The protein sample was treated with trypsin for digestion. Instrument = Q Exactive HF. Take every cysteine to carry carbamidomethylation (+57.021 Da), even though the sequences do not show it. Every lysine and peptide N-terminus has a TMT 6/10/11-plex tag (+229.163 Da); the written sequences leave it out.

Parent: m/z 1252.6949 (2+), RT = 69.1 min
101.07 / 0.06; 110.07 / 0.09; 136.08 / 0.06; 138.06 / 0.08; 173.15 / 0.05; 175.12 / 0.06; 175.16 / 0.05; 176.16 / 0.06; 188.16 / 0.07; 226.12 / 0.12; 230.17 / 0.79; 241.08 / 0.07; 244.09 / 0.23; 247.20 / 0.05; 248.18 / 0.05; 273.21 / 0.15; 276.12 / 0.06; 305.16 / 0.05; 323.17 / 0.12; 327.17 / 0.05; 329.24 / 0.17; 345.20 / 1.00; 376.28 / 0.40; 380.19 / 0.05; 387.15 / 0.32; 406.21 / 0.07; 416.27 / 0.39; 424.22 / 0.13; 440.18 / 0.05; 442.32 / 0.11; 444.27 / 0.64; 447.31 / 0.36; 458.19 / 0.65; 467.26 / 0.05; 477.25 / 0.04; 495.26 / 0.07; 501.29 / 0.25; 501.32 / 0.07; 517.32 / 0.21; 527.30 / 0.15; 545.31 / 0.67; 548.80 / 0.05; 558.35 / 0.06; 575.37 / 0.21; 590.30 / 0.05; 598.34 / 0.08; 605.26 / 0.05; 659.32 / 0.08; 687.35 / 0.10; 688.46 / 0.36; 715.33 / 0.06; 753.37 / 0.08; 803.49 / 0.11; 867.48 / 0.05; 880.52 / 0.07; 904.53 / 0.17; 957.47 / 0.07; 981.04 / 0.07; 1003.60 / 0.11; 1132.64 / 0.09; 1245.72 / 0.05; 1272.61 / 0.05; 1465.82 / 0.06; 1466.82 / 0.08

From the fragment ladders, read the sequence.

For the precursor at m/z 1252.6949 in charge state 2+, the neutral mass is 2503.375 Da.

In the y series, reading runs from the C-terminus and begins at water plus a proton (19.018):
y1 376.28: +357.26 = K(+229.16)
y2 447.31: +71.03 = A
y3 575.37: +128.06 = Q
y4 688.46: +113.09 = L/I
y5 803.49: +115.03 = D
y6 904.53: +101.04 = T
y7 1003.60: +99.07 = V
y8 1132.64: +129.04 = E
y9 1245.72: +113.08 = L/I
y11 1465.82: +220.10 = a gap that may be G + Y (this step gives no order)
MH+ exceeds the last y ion by 1038.56, corresponding to a stretch of undetermined residues

The b ladder begins at 1.007 (a proton) and is read from the N-terminus:
b1 345.20: +344.19 = D with the terminal +229.16
b2 444.27: +99.07 = V
b3 545.31: +101.04 = T
b 867.48: +322.17 = a stretch of undetermined residues

The complement of y 1465.82 lies 172.09 from b 867.48: a gap that may be A + T (this step gives no order)

Partial sequence: DVT<322.17><172.09><220.10>LEVTDLQAK. Mass does not tell L from I, so L stands for either.

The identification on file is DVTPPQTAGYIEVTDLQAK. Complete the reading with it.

- PPQ: calculated 322.164, observed 322.17
- TA: calculated 172.085, observed 172.09
- GY: calculated 220.085, observed 220.10
Its calculated mass is 2503.358 Da, and the precursor gives 2503.375.

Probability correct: 0.99
Annotated peaks: 101.07 [imm(Q)]; 136.08 [imm(Y)]; 226.12 [internal-PQ]; 230.17 [tag ion]; 323.17 [internal-PPQ]; 327.17 [internal-PQT]; 345.20 [b1]; 376.28 [y1]; 416.27 [a2]; 424.22 [internal-TPPQ]; 444.27 [b2]; 447.31 [y2]; 495.26 [internal-PPQTA]; 517.32 [a3]; 527.30 [b3-H2O]; 545.31 [b3]; 558.35 [y3-NH3]; 575.37 [y3]; 688.46 [y4]; 803.49 [y5]; 867.48 [b6]; 904.53 [y6]; 1003.60 [y7]; 1132.64 [y8]; 1245.72 [y9]; 1465.82 [y11]; 1466.82 [y11 M+1]